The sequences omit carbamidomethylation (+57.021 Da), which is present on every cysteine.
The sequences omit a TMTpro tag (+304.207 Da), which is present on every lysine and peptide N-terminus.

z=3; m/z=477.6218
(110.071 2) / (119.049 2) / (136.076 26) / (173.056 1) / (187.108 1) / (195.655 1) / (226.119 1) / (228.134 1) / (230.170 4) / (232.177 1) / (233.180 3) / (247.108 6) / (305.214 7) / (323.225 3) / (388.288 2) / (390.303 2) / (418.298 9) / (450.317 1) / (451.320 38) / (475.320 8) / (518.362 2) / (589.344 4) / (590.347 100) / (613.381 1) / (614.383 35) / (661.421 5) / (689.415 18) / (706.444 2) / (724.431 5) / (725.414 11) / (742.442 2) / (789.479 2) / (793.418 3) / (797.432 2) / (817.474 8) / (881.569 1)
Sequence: LGDVQYK (confidence 0.99)
PTMs: only the fixed ones
Elemental formula: C53[13C]14H109N11[15N]4O18
Calculated mass: 1429.8426 Da
Precursor mass error: +0.7 ppm
Intensity explained: 87%
Cleavages seen: 6 of 6
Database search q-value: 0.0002
Precursor neutral mass: 1429.844 Da
Residues the ladder does not order: none
Matched peaks:
451.320	y1
614.383	y2
742.442	y3
418.298	b1
475.320	b2
590.347	b3
689.415	b4
817.474	b5
724.431	y3-H2O
725.414	y3-NH3
390.303	a1
661.421	a4
789.479	a5
173.056	int. GD
228.134	int. VQ
136.076	Y immonium
305.214	tag ion

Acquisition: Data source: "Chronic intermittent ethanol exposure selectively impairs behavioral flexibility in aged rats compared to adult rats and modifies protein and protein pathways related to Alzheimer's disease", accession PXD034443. The biological material was derived from Rattus norvegicus. Recorded for this sample: material: hippocampus; time: aged (70 weeks old at start); tmt mix: ethanol gavage and water gavage rats; fraction: 7. Proteolysis: trypsin. Spectra from Q Exactive HF.